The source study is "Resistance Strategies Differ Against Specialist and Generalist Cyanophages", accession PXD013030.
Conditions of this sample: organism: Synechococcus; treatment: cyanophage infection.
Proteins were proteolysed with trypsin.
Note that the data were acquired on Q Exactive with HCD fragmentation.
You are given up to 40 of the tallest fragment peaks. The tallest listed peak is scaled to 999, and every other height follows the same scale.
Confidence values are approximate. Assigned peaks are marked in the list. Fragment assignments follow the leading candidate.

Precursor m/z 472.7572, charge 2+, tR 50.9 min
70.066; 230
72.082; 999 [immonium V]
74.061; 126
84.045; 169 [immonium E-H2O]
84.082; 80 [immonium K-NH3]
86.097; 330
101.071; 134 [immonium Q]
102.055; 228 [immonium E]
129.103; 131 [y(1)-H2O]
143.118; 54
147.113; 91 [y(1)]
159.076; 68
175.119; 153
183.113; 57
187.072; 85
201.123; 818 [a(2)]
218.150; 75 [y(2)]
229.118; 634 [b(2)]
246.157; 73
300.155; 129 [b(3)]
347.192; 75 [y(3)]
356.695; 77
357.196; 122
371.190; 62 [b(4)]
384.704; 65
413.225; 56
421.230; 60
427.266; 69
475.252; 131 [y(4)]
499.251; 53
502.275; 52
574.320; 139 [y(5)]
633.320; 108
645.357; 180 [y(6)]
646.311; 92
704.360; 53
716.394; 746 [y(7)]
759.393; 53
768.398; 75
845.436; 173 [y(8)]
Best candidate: VEAAVQEAK [99%]
Mods: none | Theoretical neutral mass: 943.4975 Da | Error: +2.5 ppm | Share of listed intensity explained: 70% | Cleavages seen: 8 of 8